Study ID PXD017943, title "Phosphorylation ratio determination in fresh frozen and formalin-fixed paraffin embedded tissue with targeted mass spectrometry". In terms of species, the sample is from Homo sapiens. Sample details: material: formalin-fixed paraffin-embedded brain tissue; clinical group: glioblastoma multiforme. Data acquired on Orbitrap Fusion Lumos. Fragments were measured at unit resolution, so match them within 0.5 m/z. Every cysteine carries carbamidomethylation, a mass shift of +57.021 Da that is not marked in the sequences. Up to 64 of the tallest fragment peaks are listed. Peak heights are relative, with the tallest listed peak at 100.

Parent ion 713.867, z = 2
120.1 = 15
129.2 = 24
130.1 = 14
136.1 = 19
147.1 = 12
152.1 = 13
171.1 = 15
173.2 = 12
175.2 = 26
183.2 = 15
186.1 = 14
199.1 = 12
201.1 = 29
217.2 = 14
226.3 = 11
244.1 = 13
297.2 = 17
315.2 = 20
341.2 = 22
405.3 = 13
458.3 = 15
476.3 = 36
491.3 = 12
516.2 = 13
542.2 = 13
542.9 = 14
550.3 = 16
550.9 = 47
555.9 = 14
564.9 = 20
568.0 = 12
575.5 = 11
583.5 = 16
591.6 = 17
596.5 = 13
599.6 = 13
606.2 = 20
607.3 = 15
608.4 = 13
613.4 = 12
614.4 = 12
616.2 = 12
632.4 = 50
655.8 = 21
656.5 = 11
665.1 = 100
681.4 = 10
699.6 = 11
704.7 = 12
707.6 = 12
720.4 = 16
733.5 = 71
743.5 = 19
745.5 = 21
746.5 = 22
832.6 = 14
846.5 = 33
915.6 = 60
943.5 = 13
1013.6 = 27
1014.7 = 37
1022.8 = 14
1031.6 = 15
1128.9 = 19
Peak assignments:
* 175.2 = y1 +R
* 476.3 = y4 +STI
* 575.5 = y5 +V
* 632.4 = y6 +G
* 733.5 = y7 +T
* 846.5 = y8 +L
* 1013.6 = y9 +S(ph)
* 201.1 = b2 +LS
* 315.2 = b3 +N
* 915.6 = y9-H3PO4
* 1014.7 = y10-H3PO4
* 183.2 = b2-H2O
* 297.2 = b3-H2O
* 173.2 = a2
* 458.3 = y4-H2O or y9-H3PO4^2+
* 665.1 = precursor-H3PO4^2+
Peptide: LSNVS(ph)LTGVSTIR, confident
Theoretical neutral mass: 1425.7229 Da; Intensity explained: 43%; From protein: Serine/threonine-protein kinase D1 (PRKD1, Q15139); Position in protein: 204-216; Protein's organism: Homo sapiens; Precursor neutral mass: 1425.719 Da; Residues whose order the peaks leave open: L1-S2, S10-I12